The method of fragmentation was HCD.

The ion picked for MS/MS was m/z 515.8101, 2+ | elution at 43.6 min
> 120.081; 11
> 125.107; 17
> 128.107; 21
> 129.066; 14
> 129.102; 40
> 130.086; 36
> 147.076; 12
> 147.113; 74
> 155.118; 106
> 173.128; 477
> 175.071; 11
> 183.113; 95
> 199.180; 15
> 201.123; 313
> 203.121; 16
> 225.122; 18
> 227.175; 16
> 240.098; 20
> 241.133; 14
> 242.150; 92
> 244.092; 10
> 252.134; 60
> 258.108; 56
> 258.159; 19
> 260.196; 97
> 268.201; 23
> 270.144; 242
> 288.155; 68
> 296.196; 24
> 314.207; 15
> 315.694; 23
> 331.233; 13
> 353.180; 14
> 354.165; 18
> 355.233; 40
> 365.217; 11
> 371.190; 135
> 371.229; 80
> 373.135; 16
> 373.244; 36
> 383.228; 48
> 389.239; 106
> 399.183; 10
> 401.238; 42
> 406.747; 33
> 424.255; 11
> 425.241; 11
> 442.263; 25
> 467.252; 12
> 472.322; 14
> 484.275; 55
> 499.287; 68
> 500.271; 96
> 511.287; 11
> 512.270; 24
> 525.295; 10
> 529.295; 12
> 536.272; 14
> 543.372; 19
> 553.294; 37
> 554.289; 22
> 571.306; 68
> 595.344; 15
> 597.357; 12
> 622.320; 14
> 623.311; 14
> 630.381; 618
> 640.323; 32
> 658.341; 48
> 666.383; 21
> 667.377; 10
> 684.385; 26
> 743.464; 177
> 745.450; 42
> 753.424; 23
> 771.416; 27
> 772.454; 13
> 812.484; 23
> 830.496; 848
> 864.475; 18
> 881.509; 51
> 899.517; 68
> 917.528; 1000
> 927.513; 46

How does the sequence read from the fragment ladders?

The neutral mass is 1029.606 Da for the 2+ precursor at m/z 515.8101.

y ions read from the C-terminal end; the starting point is water plus a proton (19.018):
y1 147.113: +128.095 = K
y2 260.196: +113.083 = L/I
y3 389.239: +129.043 = E
y5 630.381: +241.142 = perhaps L/I + Q (order unknown)
y6 743.464: +113.083 = L/I
y7 830.496: +87.032 = S
y8 917.528: +87.032 = S
MH+ exceeds the last y ion by 113.08, corresponding to L/I

b series, reading in from the N-terminus, initial value a proton (1.007):
b2 201.123: +200.116 = perhaps L/I + S, or T + V (order unknown)
b3 288.155: +87.032 = S
b4 401.238: +113.083 = L/I
b? 771.416: +370.178 = an unresolved gap
Mass difference, last b ion to MH+ minus H2O: 241.19 = perhaps K + L/I (order unknown)

These singly charged ions give only part of the sequence: LSSL<241.142>ELK. Read L as L or I.

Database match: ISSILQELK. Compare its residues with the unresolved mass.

The gap of 241.142 is LQ, calculated 241.143.
Total: 1029.607 Da calculated, 1029.606 Da from the precursor.

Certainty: confident
Peaks accounted for: y1-H2O at 129.102, y1-NH3 at 130.086, int SS-CO at 147.076, y1 at 147.113, a2 at 173.128, int SS at 175.071, b2-H2O at 183.113, int IL-CO at 199.180, b2 at 201.123, int IL at 227.175, int QE-H2O at 240.098, int LQ at 242.150, int QE at 258.108, y2 at 260.196, b3-H2O at 270.144, b3 at 288.155, int SIL-H2O at 296.196, int SIL at 314.207, y5 2+ at 315.694, int LQE-H2O at 353.180, int ILQ at 355.233, int LQE at 371.190, y3-H2O at 371.229, a4 at 373.244, b4-H2O at 383.228, y3 at 389.239, b4 at 401.238, y7-H2O 2+ at 406.747, int SILQ at 442.263, int ILQE at 484.275, y4-H2O at 499.287, y4-NH3 at 500.271, y5 at 630.381, y6 at 743.464, b7 at 771.416, y7-H2O at 812.484, y7 at 830.496, y8-H2O at 899.517, y8 at 917.528